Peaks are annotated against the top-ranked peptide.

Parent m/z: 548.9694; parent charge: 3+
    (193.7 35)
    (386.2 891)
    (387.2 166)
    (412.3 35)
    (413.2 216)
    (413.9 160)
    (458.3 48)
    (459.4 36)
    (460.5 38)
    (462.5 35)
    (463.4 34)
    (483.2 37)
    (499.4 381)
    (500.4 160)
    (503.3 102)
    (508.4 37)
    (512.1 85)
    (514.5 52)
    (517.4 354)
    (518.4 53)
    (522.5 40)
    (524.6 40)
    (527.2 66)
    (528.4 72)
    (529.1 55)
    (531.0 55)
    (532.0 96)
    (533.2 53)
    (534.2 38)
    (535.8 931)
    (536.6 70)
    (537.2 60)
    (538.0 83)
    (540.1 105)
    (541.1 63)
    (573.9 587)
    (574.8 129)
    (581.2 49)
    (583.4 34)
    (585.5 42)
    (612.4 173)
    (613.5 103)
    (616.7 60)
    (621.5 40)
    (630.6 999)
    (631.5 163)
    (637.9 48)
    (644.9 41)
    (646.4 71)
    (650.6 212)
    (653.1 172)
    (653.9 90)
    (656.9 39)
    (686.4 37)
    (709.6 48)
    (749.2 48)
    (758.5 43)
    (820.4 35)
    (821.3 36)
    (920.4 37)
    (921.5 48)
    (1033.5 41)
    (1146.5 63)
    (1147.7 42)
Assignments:
b11 2+	630.6
y4	386.2
b10 2+	573.9
y5	499.4
b9 2+	517.4
y6	612.4
y4 13C	387.2
y5 13C	500.4
y10 2+	538.0
b10	1146.5
b9	1033.5
b8	920.4
Putative peptide: VRAEDYDALLIPGGR (confidence 90%)
Modifications: none | Molecular formula: C72H117N21O23 | Intensity explained: 47% | Backbone bonds with an ion: 5 of 14 | Precursor neutral mass: 1643.886 Da

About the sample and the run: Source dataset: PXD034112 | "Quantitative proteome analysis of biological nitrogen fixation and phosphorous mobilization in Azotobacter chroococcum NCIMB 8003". Sample details: organism: Azotobacter chroococcum; strain: NCIMB 8003; material: cells. The protease used was trypsin. The spectra come from Orbitrap Fusion, and fragmentation was by CID. Expect fragment mass errors of up to 0.5 m/z.